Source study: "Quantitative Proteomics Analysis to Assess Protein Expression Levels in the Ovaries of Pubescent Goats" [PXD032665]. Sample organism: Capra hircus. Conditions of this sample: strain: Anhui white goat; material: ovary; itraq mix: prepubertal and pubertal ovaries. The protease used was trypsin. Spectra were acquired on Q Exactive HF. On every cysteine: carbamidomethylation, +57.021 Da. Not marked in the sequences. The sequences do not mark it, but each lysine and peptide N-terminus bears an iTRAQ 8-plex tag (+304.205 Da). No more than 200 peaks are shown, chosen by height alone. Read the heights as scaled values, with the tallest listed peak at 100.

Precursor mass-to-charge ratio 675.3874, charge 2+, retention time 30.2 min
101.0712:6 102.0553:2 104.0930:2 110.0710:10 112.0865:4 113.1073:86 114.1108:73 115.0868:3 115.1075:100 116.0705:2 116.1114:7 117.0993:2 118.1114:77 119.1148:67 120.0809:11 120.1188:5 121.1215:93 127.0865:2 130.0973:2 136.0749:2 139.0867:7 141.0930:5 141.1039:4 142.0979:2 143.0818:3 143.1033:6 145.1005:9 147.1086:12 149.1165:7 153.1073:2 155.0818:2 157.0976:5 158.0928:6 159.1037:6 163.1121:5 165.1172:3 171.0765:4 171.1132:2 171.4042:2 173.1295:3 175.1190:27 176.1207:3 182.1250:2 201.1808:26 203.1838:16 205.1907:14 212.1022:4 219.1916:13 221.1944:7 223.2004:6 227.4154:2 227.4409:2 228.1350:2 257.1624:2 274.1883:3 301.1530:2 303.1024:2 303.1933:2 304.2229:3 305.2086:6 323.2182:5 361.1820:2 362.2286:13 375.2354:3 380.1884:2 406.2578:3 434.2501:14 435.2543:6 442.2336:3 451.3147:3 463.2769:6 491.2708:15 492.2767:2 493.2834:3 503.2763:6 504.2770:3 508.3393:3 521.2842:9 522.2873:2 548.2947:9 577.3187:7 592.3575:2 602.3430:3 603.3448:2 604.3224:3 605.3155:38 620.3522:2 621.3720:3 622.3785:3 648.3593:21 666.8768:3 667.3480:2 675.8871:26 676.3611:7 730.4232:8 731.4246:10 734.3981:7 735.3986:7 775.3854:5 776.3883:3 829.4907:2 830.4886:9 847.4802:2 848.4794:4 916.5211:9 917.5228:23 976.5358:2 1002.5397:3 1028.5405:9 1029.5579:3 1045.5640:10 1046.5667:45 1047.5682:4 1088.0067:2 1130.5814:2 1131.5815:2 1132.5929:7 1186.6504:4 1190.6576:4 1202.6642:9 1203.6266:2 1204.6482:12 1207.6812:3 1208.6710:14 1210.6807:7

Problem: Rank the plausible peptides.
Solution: ESVGGLQTVR
Match probability: 0.99

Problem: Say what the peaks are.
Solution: 101.0712: immonium Q, 102.0553: immonium E, 112.0865: immonium R-17, 113.1073: reporter ion, 114.1108: reporter ion, 115.1075: reporter ion, 116.1114: reporter ion, 118.1114: reporter ion, 119.1148: reporter ion, 120.1188: reporter ion, 121.1215: reporter ion, 158.0928: y1-17, 175.1190: y1, 176.1207: y1 isotope, 257.1624: y2-17, 274.1883: y2, 375.2354: y3, 406.2578: a1, 434.2501: b1, 435.2543: b1 isotope, 493.2834: a2, 503.2763: b2-18, 504.2770: b2-18 isotope, 521.2842: b2, 522.2873: b2 isotope, 592.3575: a3, 602.3430: b3-18, 603.3448: b3-18 isotope, 620.3522: b3, 666.8768: prec-17^2+, 730.4232: y7, 734.3981: b5, 829.4907: y8, 847.4802: b6, 916.5211: y9

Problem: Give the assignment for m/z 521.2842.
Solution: Peak m/z 521.2842 -> b2: the first 2 residues (ES), charge 1+.

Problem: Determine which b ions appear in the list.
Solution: b1, b2, b3, b5 and b6.

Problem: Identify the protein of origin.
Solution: Antigen peptide transporter 2 (TAP2, A0A452F245), residues 333 to 342.